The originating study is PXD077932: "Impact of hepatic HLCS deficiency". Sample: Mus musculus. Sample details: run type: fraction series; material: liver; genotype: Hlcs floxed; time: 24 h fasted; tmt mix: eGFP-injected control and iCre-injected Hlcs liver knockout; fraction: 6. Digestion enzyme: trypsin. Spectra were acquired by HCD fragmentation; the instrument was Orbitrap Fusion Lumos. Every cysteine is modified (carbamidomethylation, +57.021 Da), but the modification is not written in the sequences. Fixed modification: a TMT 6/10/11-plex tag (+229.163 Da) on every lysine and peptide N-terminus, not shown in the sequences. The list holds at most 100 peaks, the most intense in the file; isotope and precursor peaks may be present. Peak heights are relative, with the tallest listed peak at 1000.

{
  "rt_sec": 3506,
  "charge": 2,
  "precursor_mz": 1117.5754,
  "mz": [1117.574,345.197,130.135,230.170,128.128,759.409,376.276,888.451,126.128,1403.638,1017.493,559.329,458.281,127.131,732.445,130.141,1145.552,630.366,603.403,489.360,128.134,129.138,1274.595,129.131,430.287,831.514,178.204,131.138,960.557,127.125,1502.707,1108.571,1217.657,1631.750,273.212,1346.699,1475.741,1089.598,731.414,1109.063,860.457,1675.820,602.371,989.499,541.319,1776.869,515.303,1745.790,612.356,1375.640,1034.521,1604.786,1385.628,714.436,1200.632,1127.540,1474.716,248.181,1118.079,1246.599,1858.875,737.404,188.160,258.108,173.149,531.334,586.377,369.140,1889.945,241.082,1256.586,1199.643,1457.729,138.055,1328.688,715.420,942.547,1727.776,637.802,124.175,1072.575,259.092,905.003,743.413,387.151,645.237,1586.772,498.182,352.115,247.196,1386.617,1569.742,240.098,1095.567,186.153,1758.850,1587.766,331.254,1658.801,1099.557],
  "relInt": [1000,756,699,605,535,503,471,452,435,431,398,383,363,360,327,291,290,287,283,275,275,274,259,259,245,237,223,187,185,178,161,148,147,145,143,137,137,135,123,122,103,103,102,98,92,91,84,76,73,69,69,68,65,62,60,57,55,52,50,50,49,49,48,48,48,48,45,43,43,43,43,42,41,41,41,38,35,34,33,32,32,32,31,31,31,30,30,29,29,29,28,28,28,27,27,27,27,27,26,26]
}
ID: DITAEEEQEEVENLK
Estimated confidence: firm, 99%
PTMs: only the fixed ones | Theoretical neutral mass: 2233.1367 Da | Explained intensity: 92% | From protein: Pantothenate kinase 1 (Pank1, Q8K4K6) | Position in protein: 207-221 | Taxon: Mus musculus | Neutral mass: 2233.136 Da | Residues the ladder does not order: none
Peak identities: reporter ion = 126.128, reporter ion = 127.125, reporter ion = 127.131, reporter ion = 128.128, reporter ion = 128.134, reporter ion = 129.131, reporter ion = 129.138, reporter ion = 130.135, reporter ion = 130.141, reporter ion = 131.138, cleaved tag = 230.170, internal EQ-H2O = 240.098, internal EE-H2O = 241.082, internal EQ = 258.108, internal EE = 259.092, b_1 = 345.197, internal EEQ-H2O = 369.140, y_1 = 376.276, internal EEQ = 387.151, a_2 = 430.287, b_2 = 458.281, y_2 = 489.360, a_3 = 531.334, b_3-H2O = 541.319, b_3 = 559.329, y_3-NH3 = 586.377, a_4 = 602.371, y_3 = 603.403, b_4-H2O = 612.356, b_4 = 630.366, y_4-H2O = 714.436, y_4-NH3 = 715.420, a_5 = 731.414, y_4 = 732.445, b_5 = 759.409, y_5 = 831.514, a_6 = 860.457, b_6 = 888.451, y_6-H2O = 942.547, y_6 = 960.557, a_7 = 989.499, b_7 = 1017.493, y_7-NH3 = 1072.575, y_7 = 1089.598, precursor-H2O 2+ = 1108.571, precursor 2+ = 1117.574, precursor 2+ 13C = 1118.079, b_8-H2O = 1127.540, b_8 = 1145.552, y_8-H2O = 1199.643, y_8-NH3 = 1200.632, y_8 = 1217.657, a_9 = 1246.599, b_9-H2O = 1256.586, b_9 = 1274.595, y_9-H2O = 1328.688, y_9 = 1346.699, a_10 = 1375.640, b_10-H2O = 1385.628, b_10 = 1403.638, y_10-H2O = 1457.729, a_11 = 1474.716, y_10 = 1475.741, b_11 = 1502.707, y_11-H2O = 1586.772, y_11-H2O 13C = 1587.766, y_11 = 1604.786, b_12 = 1631.750, y_12 = 1675.820, b_13-H2O = 1727.776, b_13 = 1745.790, y_13-H2O = 1758.850, y_13 = 1776.869, b_14 = 1858.875, y_14 = 1889.945